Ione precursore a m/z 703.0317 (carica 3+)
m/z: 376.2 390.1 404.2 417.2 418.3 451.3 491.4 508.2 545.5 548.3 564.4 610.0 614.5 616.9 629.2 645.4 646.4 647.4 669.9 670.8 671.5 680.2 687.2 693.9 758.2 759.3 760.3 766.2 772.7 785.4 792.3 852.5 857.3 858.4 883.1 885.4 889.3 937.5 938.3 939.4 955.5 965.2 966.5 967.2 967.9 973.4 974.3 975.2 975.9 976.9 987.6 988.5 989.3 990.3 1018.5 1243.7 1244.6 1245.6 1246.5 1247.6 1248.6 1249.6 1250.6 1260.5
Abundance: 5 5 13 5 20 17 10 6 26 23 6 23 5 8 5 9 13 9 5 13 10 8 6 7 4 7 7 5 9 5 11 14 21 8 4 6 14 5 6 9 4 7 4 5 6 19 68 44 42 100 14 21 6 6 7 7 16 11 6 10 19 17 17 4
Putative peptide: unidentified

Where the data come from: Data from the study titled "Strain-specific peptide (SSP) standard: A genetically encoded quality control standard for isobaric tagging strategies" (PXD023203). Sample source (organism): Mus musculus. A TMTpro 16-plex reference sample built from liver proteomes of eight genetically divergent mouse strains serves as a standard to measure reporter-ion interference, using peptides carrying strain-specific missense variants. The same mixed standard was injected in triplicate with three acquisition methods (high-resolution MS2, SPS-MS3, real-time-search MS3), each with and without FAIMS ion mobility. Mouse liver proteins digested with trypsin, peptides labelled with TMTpro 16-plex, pooled 1:1 across channels, C18 SPE; Orbitrap Eclipse LC-MS with hrMS2, SPS-MS3 or RTS-MS3 acquisition, with or without FAIMS. Sample details: material: liver; mixed channels: liver from 8 mouse strains (129S1/SvImJ, A/J, C57BL/6J, CAST/EiJ, NOD/ShiLtJ, NZO/HlLtJ, PWK/PhJ, WSB/EiJ). The proteins had been digested by trypsin. Data were collected with CID fragmentation on Orbitrap Eclipse. Low-resolution MS/MS; allow 0.5 m/z on fragment masses.